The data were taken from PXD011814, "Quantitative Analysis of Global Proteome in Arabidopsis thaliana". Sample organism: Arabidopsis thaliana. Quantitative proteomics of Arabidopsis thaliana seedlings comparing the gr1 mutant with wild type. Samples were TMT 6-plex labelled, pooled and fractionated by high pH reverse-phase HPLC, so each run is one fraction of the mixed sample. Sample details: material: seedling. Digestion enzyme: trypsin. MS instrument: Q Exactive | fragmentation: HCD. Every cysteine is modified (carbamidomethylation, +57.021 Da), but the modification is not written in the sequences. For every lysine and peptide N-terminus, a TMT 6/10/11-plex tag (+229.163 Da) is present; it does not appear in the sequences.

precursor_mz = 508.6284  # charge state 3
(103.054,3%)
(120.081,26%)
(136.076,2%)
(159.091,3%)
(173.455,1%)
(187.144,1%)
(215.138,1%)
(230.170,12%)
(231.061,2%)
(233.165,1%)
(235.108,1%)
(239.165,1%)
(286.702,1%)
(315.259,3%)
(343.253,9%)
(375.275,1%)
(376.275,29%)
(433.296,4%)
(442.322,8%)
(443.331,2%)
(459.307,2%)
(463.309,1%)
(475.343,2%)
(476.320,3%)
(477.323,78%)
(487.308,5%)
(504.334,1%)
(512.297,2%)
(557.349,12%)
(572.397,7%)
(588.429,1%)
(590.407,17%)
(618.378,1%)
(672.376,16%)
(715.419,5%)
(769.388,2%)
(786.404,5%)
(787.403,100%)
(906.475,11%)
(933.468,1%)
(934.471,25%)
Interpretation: LVDDDFLTK, probability 99%
PTMs: only the fixed ones | Chemical formula: C64[13C]8H116N12[15N]2O21 | Calculated mass: 1522.8649 Da | Mass error: -1.0 ppm | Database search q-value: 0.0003 | Residues the ladder does not order: none
Peak identities:
mz,ion
120.081,F immonium
187.144,LT-CO internal
215.138,LT internal
230.170,cleaved tag
231.061,DD internal
239.165,y2 2+
286.702,y3-H2O 2+
315.259,a1
343.253,b1
376.275,y1
442.322,b2
459.307,y2-H2O
477.323,y2
557.349,b3
572.397,y3-H2O
590.407,y3
672.376,b4
769.388,b5-H2O
787.403,b5
906.475,a6
934.471,b6